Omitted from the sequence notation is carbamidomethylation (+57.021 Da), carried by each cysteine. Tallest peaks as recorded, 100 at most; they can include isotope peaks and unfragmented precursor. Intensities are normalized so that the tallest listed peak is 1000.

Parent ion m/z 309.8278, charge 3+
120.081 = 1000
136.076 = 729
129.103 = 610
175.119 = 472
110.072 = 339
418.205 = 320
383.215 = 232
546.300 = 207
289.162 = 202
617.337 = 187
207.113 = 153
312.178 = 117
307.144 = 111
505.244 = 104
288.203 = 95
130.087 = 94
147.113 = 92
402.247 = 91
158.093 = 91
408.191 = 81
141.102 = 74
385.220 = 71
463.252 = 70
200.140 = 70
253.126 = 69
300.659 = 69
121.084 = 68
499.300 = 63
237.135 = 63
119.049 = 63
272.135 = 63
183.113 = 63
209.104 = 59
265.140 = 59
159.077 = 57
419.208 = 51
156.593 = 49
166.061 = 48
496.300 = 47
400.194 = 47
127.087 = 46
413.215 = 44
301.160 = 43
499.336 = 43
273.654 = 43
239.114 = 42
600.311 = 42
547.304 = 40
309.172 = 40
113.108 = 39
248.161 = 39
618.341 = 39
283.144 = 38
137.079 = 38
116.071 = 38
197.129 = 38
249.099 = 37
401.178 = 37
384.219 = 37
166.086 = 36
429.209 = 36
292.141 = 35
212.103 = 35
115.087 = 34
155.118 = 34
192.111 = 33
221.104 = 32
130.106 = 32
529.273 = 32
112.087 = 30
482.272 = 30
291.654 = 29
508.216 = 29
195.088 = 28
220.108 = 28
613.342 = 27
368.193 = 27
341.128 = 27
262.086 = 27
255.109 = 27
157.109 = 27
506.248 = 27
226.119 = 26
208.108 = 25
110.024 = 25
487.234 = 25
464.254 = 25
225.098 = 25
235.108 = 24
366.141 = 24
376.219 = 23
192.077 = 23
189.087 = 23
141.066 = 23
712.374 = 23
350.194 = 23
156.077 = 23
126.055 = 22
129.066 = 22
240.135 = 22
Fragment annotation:
y1 175.119
y2 289.162
y3 418.205
y4 546.300
y4^2 273.654
y5 617.337
y1-18 157.109
y1-17 158.093
y2-17 272.135
y3-18 400.194
y3-17 401.178
y4-17 529.273
y4-17^2 265.140
y5-17 600.311
y5-17^2 300.659
a2 283.144
int AK 200.140
int YA-28 207.113
int YA 235.108
imm. R-17 112.087
imm. F 120.081
imm. Y 136.076
imm. F 13C 121.084
imm. Y 13C 137.079
y5-17^2 13C 301.160
y3 13C 419.208
y4 13C 547.304
y5 13C 618.341
Rank 1: FYAKENR
Est. probability: 0.99
Formula: C42H62N12O12 | Theoretical neutral mass: 926.4610 Da | Intensity explained: 50% | Bonds covered: 5 of 6 | Protein: CDGSH iron-sulfur domain-containing protein 1 (Cisd1, Q91WS0) | Organism: Mus musculus | Measured neutral mass: 926.462 Da | Order not fixed by the main ion series: F1-Y2

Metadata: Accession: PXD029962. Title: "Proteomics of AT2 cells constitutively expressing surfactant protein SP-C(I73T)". In terms of species, the sample is from Mus musculus. Conditions of this sample: strain: C57BL/6J; material: isolated lung alveolar type 2 cells; genotype: Sftpc I73T knock-in (I73T/CreERT). Digestion of the proteins employed trypsin. Fragmentation: HCD; instrument: Q Exactive HF.